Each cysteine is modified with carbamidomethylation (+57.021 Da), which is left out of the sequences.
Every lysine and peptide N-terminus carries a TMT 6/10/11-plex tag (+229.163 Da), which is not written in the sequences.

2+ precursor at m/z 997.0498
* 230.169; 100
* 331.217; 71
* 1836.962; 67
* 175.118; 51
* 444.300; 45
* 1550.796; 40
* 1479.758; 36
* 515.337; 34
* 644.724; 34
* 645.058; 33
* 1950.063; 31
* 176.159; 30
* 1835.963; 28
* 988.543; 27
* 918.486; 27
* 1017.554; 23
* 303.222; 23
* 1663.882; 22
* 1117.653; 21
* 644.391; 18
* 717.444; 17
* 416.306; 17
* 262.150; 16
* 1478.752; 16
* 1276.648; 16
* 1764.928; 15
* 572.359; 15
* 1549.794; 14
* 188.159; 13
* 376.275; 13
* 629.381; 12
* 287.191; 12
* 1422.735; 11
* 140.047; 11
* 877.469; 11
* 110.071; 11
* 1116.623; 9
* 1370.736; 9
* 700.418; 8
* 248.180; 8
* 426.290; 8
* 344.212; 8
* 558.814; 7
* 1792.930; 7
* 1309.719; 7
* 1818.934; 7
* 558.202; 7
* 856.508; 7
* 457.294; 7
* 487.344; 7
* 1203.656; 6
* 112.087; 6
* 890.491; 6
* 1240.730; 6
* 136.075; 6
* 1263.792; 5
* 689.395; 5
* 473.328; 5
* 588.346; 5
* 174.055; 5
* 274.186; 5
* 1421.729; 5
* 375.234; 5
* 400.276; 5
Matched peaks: y1 at 175.118 | y2 at 274.186 | y3 at 375.234 | y6 at 588.346 | y7 at 689.395 | y9 at 877.469 | y14 at 1421.729 | y15 at 1478.752 | y16 at 1549.794 | b1 at 331.217 | b2 at 444.300 | b3 at 515.337 | b4 at 572.359 | b5 at 629.381 | b6 at 700.418 | b7 at 918.486 | b8 at 1017.554 | b9 at 1116.623 | b10 at 1203.656 | y12-NH3 at 1276.648 | b2-H2O at 426.290 | a1 at 303.222 | a2 at 416.306 | a3 at 487.344 | a7 at 890.491 | R-NH3 immonium at 112.087 | tag ion at 230.169
Rank 1: TIAGGAW(+31.99)VVSTTAAATVR (high)
Mods: dioxidation on W7; Molecular formula: C84[13C]4H146N23[15N]O28; Calculated monoisotopic mass: 1992.0843 Da; Intensity explained: 47%; Bond coverage: 15 of 17; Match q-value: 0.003; Source protein: 60S ribosomal protein L37a (NEMVEDRAFT_v1g226223, A7RI41); Residues: 63-80; Species: Nematostella vectensis

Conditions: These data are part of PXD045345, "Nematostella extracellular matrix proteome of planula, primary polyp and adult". The analysed material came from Nematostella vectensis. The sample: material: decellularized mesoglea (extracellular matrix). Proteins were cut into peptides with trypsin. The mass spectrometer used for acquisition was Q Exactive.